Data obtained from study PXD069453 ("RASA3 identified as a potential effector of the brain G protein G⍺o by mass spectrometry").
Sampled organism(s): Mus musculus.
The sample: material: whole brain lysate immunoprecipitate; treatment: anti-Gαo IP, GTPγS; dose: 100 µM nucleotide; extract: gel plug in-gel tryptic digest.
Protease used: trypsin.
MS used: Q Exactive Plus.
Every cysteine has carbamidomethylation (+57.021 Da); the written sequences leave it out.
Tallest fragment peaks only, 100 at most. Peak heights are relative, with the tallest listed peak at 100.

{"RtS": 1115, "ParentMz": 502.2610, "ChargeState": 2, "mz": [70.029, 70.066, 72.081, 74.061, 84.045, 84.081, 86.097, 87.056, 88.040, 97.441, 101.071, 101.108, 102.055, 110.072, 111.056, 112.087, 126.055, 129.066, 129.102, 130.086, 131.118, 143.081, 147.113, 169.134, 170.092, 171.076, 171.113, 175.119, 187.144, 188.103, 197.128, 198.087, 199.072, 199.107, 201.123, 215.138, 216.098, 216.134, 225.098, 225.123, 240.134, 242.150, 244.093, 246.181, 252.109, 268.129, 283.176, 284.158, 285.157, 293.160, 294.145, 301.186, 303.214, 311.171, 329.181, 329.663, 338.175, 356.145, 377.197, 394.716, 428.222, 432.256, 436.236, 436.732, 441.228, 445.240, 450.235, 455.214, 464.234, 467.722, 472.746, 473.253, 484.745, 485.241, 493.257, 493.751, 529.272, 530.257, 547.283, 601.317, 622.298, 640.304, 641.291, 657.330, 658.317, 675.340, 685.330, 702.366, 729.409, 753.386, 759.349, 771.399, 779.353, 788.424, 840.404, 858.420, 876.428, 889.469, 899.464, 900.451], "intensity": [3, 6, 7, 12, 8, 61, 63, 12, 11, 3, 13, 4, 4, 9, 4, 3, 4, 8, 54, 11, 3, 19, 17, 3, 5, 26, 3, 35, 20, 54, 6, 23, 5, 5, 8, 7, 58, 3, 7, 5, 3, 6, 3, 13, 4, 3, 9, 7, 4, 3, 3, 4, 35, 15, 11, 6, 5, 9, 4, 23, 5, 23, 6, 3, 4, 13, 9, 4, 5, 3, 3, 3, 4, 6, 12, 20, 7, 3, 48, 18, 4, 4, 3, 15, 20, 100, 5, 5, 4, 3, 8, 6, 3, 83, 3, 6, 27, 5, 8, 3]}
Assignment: NTLQDEKR (99%)
Mods: none
Elemental formula: C40H70N14O16
Error: -2.0 ppm
Matched intensity: 67%
Backbone bonds with an ion: 7 of 7
Protein: Myosin-11 (Myh11, O08638)
Protein positions: 1725-1732
Organism: Mus musculus
Observed mass: 1002.507 Da
Residues the ladder does not order: none
Ion assignments: 74.06: imm. T; 84.05: imm. E-18; 84.08: imm. K-17; 86.10: imm. L/I; 87.06: a1; 88.04: imm. D; 101.07: imm. Q; 101.11: imm. K; 102.06: imm. E; 112.09: imm. R-17; 175.12: y1; 187.14: internal TL-28; 188.10: a2; 197.13: internal TL-18; 198.09: b2-18; 199.07: b2-17; 215.14: internal TL; 216.10: b2; 242.15: internal LQ; 244.09: internal QD; 301.19: a3; 303.21: y2; 311.17: b3-18; 329.18: b3; 329.66: y5-17^2+; 338.18: y5^2+; 394.72: y6^2+; 432.26: y3; 436.24: y7-18^2+; 445.24: y7^2+; 493.26: precursor-18^2+; 493.75: precursor-17^2+; 529.27: y4-18; 530.26: y4-17; 547.28: y4; 657.33: y5-18; 658.32: y5-17; 675.34: y5; 771.40: y6-17; 788.42: y6; 889.47: y7